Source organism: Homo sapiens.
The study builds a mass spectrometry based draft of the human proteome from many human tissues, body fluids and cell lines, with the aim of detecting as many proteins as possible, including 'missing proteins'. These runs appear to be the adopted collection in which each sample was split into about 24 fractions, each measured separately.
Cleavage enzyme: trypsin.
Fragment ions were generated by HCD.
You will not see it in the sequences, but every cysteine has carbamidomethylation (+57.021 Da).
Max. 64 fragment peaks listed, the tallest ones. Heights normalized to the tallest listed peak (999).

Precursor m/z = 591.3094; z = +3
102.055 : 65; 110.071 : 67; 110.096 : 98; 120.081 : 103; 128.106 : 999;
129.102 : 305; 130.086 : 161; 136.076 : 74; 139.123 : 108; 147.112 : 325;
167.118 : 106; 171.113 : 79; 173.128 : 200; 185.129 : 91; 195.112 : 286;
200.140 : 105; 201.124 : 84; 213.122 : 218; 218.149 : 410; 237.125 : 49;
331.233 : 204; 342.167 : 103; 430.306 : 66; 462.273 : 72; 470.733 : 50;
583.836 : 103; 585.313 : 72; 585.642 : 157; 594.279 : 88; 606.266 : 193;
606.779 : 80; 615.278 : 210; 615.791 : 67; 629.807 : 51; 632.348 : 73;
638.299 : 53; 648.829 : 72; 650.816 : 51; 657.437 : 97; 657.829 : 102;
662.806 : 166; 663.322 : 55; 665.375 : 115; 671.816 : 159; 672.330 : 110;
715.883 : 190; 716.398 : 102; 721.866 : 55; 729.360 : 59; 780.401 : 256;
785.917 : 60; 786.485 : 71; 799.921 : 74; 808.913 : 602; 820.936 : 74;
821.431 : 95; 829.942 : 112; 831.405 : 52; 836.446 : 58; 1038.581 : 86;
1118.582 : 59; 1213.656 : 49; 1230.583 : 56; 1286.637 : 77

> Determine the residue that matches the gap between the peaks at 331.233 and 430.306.
The step is 99.073; valine (V) has residue mass 99.068 and matches it.

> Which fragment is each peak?
imm E 102.055, imm H 110.071, a1 128.106, y1-H2O 129.102, y1-NH3 130.086, imm Y 136.076, y1 147.112, a2 185.129, b2-H2O 195.112, y2-H2O 200.140, y2-NH3 201.124, b2 213.122, y2 218.149, y3 331.233, b3 342.167, y4 430.306, y8^2+ 462.273, y10^2+ 583.836, precursor-H2O^3+ 585.313, precursor-NH3^3+ 585.642, b5 606.266, b10^2+ 615.278, y6 657.437, b11-H2O^2+ 662.806, y11^2+ 665.375, b11^2+ 671.816, y12^2+ 715.883, y13^2+ 780.401, y7 786.485, y14-H2O^2+ 799.921, y14^2+ 808.913, b7-H2O 831.405

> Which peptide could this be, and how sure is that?
[+42.0106]-LGETYKDHENIVIAK - almost certain

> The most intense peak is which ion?
That peak, m/z 128.106, is a1: the first residue (L), charge 1+, minus CO.

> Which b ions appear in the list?
b2, b3, b5, b10 and b11.

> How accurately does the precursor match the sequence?
The error is -5.0 ppm relative to the theoretical m/z of 591.3123.